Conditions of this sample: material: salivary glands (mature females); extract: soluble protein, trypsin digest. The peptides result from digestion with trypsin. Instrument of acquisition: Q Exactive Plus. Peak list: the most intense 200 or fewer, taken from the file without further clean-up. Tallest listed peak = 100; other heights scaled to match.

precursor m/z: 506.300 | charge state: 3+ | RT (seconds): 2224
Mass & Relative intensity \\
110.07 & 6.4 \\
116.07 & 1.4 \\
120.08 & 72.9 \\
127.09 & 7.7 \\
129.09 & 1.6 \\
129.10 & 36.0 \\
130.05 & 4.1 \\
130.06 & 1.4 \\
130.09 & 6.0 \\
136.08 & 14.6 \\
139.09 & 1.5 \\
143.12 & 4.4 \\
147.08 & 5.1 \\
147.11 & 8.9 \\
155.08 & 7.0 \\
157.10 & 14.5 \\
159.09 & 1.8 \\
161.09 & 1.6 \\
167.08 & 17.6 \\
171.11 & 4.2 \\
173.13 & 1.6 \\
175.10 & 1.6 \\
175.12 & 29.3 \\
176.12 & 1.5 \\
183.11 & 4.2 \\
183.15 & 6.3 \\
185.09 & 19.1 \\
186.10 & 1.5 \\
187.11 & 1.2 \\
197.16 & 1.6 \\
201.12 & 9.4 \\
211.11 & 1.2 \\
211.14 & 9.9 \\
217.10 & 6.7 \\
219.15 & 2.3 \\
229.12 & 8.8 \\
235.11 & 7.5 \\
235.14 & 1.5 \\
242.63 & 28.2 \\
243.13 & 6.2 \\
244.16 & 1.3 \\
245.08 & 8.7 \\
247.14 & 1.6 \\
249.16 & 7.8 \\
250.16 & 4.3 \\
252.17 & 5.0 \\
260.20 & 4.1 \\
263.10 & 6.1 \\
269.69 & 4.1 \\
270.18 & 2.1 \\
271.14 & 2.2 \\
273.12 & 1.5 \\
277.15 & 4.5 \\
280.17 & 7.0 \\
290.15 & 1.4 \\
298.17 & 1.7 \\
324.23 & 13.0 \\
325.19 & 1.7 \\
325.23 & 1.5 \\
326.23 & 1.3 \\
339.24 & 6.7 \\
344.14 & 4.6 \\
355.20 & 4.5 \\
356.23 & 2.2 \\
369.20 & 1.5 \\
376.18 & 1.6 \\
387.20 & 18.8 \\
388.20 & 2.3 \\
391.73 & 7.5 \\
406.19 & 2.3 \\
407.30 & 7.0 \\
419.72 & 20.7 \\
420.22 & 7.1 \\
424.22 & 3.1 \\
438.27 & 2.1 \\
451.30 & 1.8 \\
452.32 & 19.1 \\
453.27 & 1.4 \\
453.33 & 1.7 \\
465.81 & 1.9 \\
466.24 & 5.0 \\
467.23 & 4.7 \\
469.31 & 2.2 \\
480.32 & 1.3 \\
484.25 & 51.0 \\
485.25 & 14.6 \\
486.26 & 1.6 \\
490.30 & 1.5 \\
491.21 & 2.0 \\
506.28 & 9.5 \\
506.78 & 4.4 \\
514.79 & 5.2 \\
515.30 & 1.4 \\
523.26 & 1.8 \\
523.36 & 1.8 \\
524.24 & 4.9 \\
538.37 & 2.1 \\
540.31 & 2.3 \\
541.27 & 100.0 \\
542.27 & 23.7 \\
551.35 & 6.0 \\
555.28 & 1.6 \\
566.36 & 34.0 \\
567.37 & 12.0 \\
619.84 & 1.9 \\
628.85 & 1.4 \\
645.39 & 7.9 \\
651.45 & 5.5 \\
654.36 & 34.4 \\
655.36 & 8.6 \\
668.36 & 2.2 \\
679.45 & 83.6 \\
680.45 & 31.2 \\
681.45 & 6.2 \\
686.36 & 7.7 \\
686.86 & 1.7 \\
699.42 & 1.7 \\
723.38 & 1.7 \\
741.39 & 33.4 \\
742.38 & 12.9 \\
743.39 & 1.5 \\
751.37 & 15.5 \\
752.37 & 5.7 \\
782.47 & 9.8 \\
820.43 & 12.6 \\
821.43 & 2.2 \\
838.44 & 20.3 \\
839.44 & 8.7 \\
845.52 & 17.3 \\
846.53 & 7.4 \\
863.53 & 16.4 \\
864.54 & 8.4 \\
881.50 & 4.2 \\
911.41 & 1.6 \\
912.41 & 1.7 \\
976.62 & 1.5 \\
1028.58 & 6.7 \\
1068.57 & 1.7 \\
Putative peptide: GGIKPLLPSLGPPDR (0.99)
Explained intensity: 68% | Backbone bonds with an ion: 10 of 14 | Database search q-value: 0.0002 | Residues whose order the peaks leave open: G1-K4, P5-L6
Peak labels:
mz,ion
127.09,int. GP-CO
143.12,int. GI-CO
155.08,int. GP
157.10,int. PS-CO
167.08,int. PS-H2O
171.11,int. GI
173.13,int. SL-CO
175.12,y1+
176.12,y1+ 13C
183.11,int. SL-H2O
183.15,int. PL-CO
185.09,int. PS
186.10,int. PS 13C
201.12,int. SL
211.14,int. PL
242.63,y4++
243.13,y4++ 13C
271.14,y5++
273.12,y2-NH3+
280.17,int. LPS-H2O
290.15,y2+
298.17,int. LPS
324.23,int. PLL
325.23,int. PLL 13C
339.24,int. IKP
355.20,int. PSLG
356.23,b4+
387.20,y3+
388.20,y3+ 13C
419.72,y8++
420.22,y8++ 13C
452.32,int. IKPL
453.33,int. IKPL 13C
466.24,y4-H2O+
467.23,y4-NH3+
484.25,y4+
485.25,y4+ 13C
486.26,y4+ 13C2
523.26,y5-H2O+
524.24,y5-NH3+
538.37,a6+
541.27,y5+
542.27,y5+ 13C
566.36,b6+
567.37,b6+ 13C
651.45,a7+
654.36,y6+
655.36,y6+ 13C
679.45,b7+
680.45,b7+ 13C
681.45,b7+ 13C2
723.38,y7-H2O+
741.39,y7+
742.38,y7+ 13C
743.39,y7+ 13C2
820.43,y8-H2O+
821.43,y8-H2O+ 13C
838.44,y8+
839.44,y8+ 13C
845.52,b9-H2O+
846.53,b9-H2O+ 13C
863.53,b9+
976.62,b10+